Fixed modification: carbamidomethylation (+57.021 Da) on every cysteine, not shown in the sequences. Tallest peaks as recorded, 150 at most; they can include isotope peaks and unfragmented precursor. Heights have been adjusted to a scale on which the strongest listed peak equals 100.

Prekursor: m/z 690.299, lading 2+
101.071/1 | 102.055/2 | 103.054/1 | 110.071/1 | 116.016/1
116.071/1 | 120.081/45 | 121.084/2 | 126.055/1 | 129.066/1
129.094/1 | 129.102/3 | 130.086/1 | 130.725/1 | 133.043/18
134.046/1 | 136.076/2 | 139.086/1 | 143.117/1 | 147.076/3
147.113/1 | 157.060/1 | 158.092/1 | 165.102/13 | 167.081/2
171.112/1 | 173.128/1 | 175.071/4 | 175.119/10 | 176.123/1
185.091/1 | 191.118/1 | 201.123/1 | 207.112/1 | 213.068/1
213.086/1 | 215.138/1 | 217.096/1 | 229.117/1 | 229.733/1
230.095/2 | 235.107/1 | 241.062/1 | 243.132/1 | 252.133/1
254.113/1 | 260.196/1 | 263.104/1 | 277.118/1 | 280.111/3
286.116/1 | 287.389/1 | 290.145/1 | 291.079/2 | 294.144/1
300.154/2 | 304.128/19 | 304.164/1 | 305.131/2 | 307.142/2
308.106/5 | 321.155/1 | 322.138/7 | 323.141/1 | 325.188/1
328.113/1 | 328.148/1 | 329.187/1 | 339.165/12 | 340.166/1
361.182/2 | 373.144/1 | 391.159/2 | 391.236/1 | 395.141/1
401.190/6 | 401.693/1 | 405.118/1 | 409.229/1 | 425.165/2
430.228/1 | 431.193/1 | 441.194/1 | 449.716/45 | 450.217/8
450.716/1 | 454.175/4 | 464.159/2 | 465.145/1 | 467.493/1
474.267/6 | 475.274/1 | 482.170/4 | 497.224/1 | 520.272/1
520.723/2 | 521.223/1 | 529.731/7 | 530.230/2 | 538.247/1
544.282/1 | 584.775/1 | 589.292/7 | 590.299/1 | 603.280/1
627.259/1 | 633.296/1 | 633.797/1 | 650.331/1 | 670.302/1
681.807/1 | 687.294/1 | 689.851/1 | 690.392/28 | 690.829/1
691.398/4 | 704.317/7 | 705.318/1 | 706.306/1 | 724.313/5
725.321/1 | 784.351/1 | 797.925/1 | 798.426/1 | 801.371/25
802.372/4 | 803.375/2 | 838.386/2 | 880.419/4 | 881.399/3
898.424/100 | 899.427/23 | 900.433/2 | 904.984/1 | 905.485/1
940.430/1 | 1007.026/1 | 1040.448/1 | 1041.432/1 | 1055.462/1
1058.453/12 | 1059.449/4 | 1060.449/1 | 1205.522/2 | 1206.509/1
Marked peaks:
y1+ 175.119
y2+ 290.145
y3+ 361.182
y4+ 474.267
y5+ 589.292
y6+ 704.317
y7+ 801.371
y7++ 401.190
y8+ 898.424
y8++ 449.716
y9+ 1058.453
y9++ 529.731
y10+ 1205.522
b2+ 175.071
b3+ 322.138
b4+ 482.170
y1-NH3+ 158.092
y6-NH3+ 687.294
y7-NH3+ 784.351
y8-H2O+ 880.419
y8-NH3+ 881.399
y9-H2O+ 1040.448
y9-NH3+ 1041.432
y9-H2O++ 520.723
b2-H2O+ 157.060
b3-H2O+ 304.128
b4-H2O+ 464.159
a2+ 147.076
a3+ 294.144
a4+ 454.175
PD-CO internal 185.091
DL-CO internal 201.123
SF-CO internal 207.112
PD internal 213.086
SF-H2O internal 217.096
DL internal 229.117
SF internal 235.107
FC-CO internal 280.111
DLA internal 300.154
FC internal 308.106
PDD internal 328.113
PPDD internal 425.165
PDDL internal 441.194
PPDDL internal 538.247
PDDLAD internal 627.259
F immonium 120.081
C(cam) immonium 133.043
F immonium M+1 121.084
C(cam) immonium M+1 134.046
y1+ M+1 176.123
b3-H2O+ M+1 305.131
b3+ M+1 323.141
y7++ M+1 401.693
y8++ M+1 450.217
y8++ M+2 450.716
y4+ M+1 475.274
y9-H2O++ M+1 521.223
y9++ M+1 530.230
y5+ M+1 590.299
y6+ M+1 705.318
y7+ M+1 802.372
y7+ M+2 803.375
y8+ M+1 899.427
y8+ M+2 900.433
y9+ M+1 1059.449
y9+ M+2 1060.449
Candidate peptides:
1. SSFCPPDDLADR	0.99
Modifications: only the fixed ones; Formula: C57H86N16O22S; Bonds covered: 10 of 11; Protein match: Polyunsaturated fatty acid lipoxygenase ALOX15 (ALOX15, P16050); Position in protein: 439-450; Organism: Homo sapiens; Order not shown by the fragments: none

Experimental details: The analysed material came from Homo sapiens. Experimental condition: fraction: 06. Precursors were fragmented using HCD.